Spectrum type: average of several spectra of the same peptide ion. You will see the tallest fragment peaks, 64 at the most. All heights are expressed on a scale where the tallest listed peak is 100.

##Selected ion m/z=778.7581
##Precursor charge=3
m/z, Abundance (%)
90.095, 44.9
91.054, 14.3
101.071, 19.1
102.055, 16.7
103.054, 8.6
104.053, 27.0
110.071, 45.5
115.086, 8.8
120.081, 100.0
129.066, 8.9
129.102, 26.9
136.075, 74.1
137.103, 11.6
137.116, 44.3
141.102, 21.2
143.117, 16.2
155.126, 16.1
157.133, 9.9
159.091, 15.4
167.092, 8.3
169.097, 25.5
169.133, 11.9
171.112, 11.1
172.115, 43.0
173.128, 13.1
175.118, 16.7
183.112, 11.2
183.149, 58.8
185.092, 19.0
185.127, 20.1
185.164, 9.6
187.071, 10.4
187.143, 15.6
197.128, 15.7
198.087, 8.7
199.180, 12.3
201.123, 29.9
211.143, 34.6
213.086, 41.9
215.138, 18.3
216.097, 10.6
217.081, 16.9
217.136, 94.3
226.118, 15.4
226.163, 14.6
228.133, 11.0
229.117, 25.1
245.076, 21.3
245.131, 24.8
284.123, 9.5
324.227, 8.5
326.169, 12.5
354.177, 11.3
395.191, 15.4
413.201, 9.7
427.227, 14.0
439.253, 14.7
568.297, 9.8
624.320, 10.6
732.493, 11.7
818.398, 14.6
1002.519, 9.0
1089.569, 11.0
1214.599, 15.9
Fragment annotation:
101.071 → imm(Q)
102.055 → imm(E)
104.053 → imm(M)
136.075 → imm(Y)
137.116 → y1-H2O
155.126 → y1
217.136 → a2
226.163 → y2
245.131 → b2
732.493 → y7
Sequence: MIAPILDEIADEYQGK[Label:13C(6)15N(2)]LTVAK[Label:13C(6)15N(2)]
Estimated probability: 60%

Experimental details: Sampled organism(s): Escherichia coli. Precursors were fragmented using HCD.